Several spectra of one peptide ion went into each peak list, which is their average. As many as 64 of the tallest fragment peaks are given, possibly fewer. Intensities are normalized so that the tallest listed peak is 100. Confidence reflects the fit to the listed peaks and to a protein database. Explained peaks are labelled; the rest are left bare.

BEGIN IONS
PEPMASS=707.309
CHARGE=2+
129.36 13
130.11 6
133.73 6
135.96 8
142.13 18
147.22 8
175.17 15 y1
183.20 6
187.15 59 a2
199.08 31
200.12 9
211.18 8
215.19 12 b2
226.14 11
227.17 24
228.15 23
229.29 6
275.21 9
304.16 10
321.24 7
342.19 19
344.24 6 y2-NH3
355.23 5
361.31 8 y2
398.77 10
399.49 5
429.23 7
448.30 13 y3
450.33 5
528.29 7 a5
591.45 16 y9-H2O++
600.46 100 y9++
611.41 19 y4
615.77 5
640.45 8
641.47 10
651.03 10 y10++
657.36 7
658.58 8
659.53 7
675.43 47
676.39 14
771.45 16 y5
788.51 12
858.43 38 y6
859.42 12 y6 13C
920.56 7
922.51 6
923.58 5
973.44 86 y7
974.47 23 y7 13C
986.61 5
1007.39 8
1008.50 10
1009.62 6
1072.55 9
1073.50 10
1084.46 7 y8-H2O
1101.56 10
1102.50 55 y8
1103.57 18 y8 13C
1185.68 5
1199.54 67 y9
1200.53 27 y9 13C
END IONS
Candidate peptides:
1. ITPEDSC[Carbamidomethyl]YSWR, probability 99%
Modifications: carbamidomethylation on C7
Elemental formula: C61H88N16O21S
Monoisotopic mass: 1412.6031 Da
Backbone bonds with an ion: 10 of 10
Order taken from the database: none

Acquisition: Sampled organism(s): Zea mays. Fragment ions were generated by HCD. Expect fragment mass errors of up to 0.5 m/z.